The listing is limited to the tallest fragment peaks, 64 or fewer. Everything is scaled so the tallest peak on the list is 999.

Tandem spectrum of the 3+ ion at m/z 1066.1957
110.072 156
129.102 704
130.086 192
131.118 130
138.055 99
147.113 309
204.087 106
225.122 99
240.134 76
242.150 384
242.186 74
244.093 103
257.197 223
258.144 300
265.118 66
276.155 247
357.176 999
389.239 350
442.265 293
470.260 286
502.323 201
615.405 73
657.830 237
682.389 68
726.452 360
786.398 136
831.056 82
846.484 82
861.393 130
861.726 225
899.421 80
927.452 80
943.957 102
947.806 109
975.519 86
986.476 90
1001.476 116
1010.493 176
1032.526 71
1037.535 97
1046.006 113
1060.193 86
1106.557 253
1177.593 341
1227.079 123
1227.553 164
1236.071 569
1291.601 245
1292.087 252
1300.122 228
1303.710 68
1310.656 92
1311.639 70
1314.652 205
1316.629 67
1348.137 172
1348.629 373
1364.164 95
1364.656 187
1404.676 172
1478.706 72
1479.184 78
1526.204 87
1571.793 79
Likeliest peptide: LQDIKKPEQDDWESGLHAMEC(+57.02)ALLLEK [firm]
Modifications: carbamidomethylation on C21; Theoretical neutral mass: 3195.5580 Da; Precursor error: +2.3 ppm; Intensity explained: 79%; Bonds covered: 18 of 26; From protein: Ferritin, mitochondrial (FTMT, Q8N4E7); Organism: Homo sapiens; Measured neutral mass: 3195.565 Da
Matched peaks: b_3 357.176 | y_1-18 129.102 | y_21^2+ 1236.071 | b_2 242.150 | b_23^2+ M+1 1348.629 | b_6 726.452 | y_3 389.239 | y_10 1177.593 | y_1 147.113 | y_2-18 258.144 | a_4 442.265 | b_4 470.260 | y_9 1106.557 | y_2 276.155 | y_11^2+ 657.830 | y_22^2+ 1300.122 | int(KK) 257.197 | y_11 1314.652 | y_4 502.323 | y_1-17 130.086 | y_23^2+ M+1 1364.656 | b_17^2+ 1010.493 | b_23^2+ 1348.137 | b_24^2+ 1404.676 | y_21-17^2+ 1227.553 | imm. H 110.072 | y_14^2+ 786.398 | y_17^2+ 1001.476 | b_18^2+ 1046.006 | int(QD) 244.093 | y_16^2+ 943.957 | b_2-17 225.122 | y_23^2+ 1364.164 | b_11 1310.656 | y_8 975.519 | precursor-18^3+ 1060.193 | y_7 846.484 | y_14 1571.793 | int(IK) 242.186 | y_5 615.405

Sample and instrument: The sample analysed here came from Homo sapiens. Recorded for this sample: material: ejaculated spermatozoa. Digestion enzyme: trypsin. Note that fragmentation was by HCD.